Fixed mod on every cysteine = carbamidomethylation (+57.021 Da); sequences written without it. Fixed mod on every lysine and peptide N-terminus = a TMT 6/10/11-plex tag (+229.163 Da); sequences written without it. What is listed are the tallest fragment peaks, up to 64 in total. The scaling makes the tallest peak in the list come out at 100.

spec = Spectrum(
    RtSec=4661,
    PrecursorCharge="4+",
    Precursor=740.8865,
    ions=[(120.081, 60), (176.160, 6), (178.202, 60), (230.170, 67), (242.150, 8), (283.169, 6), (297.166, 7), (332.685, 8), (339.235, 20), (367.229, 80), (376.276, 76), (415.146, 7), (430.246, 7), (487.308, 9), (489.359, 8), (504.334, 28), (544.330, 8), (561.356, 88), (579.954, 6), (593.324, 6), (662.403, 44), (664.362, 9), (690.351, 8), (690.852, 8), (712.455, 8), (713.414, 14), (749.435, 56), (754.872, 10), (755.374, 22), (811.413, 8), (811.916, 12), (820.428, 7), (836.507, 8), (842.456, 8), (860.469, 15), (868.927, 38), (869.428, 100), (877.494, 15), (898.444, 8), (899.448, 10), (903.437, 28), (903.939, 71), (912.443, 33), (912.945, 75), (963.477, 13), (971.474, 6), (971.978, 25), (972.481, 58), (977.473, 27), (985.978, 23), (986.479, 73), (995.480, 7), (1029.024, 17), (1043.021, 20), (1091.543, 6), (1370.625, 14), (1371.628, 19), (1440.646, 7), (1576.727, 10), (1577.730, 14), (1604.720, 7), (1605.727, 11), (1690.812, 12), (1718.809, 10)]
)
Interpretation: HPEAMEALRDEIDSFLQSTGQK
Est. probability: 99%
Modifications: only the fixed ones
Molecular formula: C122[13C]8H208N32[15N]2O42S
Calculated monoisotopic mass: 2959.5115 Da
Error: +1.8 ppm
Share of listed intensity explained: 52%
Bond coverage: 16 of 21
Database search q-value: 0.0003
Protein match: Cytochrome P450 7B1 (Cyp7b1, Q60991)
Measured neutral mass: 2959.517 Da
Order taken from the database: P2-E3, M5-A7, L8-D10
Annotated peaks: {"y3": 561.356, "b1": 367.229, "y1": 376.276, "whole tag": 230.170, "immonium F": 120.081, "y5": 749.435, "y4": 662.403, "b13 2+": 868.927, "b14 2+": 912.443, "y2": 504.334, "b14-H2O 2+": 903.437, "b7-H2O": 977.473, "b15 2+": 985.978, "a1": 339.235, "y6-NH3": 860.469, "y6": 877.494, "b12 2+ 13C": 811.916, "b11 2+": 754.872, "b4": 664.362, "y2-NH3": 487.308, "internal LQ": 242.150, "b10 2+ 13C": 690.852, "b4 2+": 332.685, "y3-NH3": 544.330, "b10 2+": 690.351, "b12 2+": 811.413, "y6-H2O 2+": 430.246, "b7": 995.480, "b3 2+": 297.166, "b3": 593.324}

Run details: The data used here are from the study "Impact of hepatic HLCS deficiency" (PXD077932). Species sampled: Mus musculus. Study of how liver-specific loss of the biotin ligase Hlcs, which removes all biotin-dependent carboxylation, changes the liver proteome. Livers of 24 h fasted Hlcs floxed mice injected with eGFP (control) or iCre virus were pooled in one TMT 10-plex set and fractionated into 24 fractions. Sample details: run type: fraction series; material: liver; genotype: Hlcs floxed; time: 24 h fasted; tmt mix: eGFP-injected control and iCre-injected Hlcs liver knockout; fraction: 10. Peptides were produced with trypsin as the protease. Tandem mass spectra were obtained on Orbitrap Fusion Lumos by means of HCD fragmentation.